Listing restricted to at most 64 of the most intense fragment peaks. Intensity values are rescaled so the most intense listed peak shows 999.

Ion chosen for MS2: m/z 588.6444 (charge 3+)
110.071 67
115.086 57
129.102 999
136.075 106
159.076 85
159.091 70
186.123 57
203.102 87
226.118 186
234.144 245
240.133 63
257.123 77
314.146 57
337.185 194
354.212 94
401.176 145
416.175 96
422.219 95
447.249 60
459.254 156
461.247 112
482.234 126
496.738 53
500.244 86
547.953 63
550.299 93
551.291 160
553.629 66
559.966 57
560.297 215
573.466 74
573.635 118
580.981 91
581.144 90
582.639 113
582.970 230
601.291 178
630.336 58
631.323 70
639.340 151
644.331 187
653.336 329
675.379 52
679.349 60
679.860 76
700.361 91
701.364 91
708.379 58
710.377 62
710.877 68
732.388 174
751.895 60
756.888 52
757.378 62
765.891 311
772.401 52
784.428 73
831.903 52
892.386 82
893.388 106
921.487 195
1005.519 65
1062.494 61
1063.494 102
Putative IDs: {"DGKDVLRHPTWPQKS": "99%"}
Mods: none
Molecular formula: C78H122N24O23
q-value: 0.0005
From protein: Collagen alpha-1(XVIII) chain (COL18A1, P39060)
Protein positions: 1675-1689
Assignments: {"immonium H": 110.071, "immonium W": 159.091, "y2+": 234.144, "int PQK": 354.212, "b4+": 416.175, "y7++": 422.219, "y4+": 459.254, "b8++": 461.247, "y8-NH3++": 482.234, "y14+++": 550.299, "b10-H2O++": 551.291, "b10++": 560.297, "precursor-H2O+++": 582.639, "precursor-NH3+++": 582.970, "b11-H2O++": 644.331, "b11++": 653.336, "y12++": 732.388, "b13-H2O++": 756.888, "b13-NH3++": 757.378, "b13++": 765.891, "b7+": 784.428, "b8+": 921.487}
Another precursor seems to contribute: TGENYRGNVAVTVSGHT, charge 3, m/z 587.96; its peaks: b2+ 159.076, y2+ 257.123, y3+ 314.146, y4+ 401.176, y5+ 500.244, y6+ 601.291, y7+ 700.361, b8+ 892.386, b10+ 1062.494

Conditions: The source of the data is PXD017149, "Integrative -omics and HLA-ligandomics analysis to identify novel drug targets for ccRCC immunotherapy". organism=Homo sapiens. Sample details: material: tumor tissue; clinical group: clear cell renal cell carcinoma; extract: HLA class II peptides (Tü39 and L243 immunoprecipitation). Prep note: protease digestion skipped. Setup: LTQ Orbitrap, HCD.